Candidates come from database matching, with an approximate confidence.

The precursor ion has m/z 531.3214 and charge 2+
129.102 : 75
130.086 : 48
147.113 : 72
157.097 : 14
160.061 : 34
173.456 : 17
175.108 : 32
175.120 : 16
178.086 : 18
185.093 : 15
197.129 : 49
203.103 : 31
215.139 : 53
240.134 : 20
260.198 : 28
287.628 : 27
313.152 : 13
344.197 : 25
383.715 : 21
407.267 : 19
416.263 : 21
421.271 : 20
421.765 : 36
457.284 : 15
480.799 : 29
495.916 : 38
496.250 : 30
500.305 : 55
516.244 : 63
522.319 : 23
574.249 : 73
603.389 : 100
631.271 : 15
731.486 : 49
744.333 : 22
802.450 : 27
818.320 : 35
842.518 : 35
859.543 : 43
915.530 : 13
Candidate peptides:
1) TTQKPVFLK	0.99
Chemical formula: C50H84N12O13 | Calculated monoisotopic mass: 1060.6281 Da | Intensity explained: 57% | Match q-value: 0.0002 | From protein: Cation-independent mannose-6-phosphate receptor (Igf2r, Q07113) | Taxon: Mus musculus | Neutral mass: 1060.628 Da | Order not shown by the fragments: P5-V6
Fragment ions: 147.113 [y1], 260.198 [y2], 407.267 [y3], 603.389 [y5], 731.486 [y6], 859.543 [y7], 480.799 [y8^2+], 203.103 [b2], 802.450 [b7], 915.530 [b8], 129.102 [y1-H2O], 130.086 [y1-NH3], 842.518 [y7-NH3], 421.765 [y7-NH3^2+], 185.093 [b2-H2O], 313.152 [b3-H2O], 175.108 [a2], 522.319 [parent-H2O^2+], 197.129 [int PV], 344.197 [int PVF], 457.284 [int PVFL]

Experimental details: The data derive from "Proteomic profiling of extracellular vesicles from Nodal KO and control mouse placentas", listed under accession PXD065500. Sample: Mus musculus. Sample details: material: placental extracellular vesicles; time: embryonic day 10.5; extract: size exclusion chromatography EVs, gel band. Protease for the digest: trypsin. Spectrometer: Orbitrap Fusion.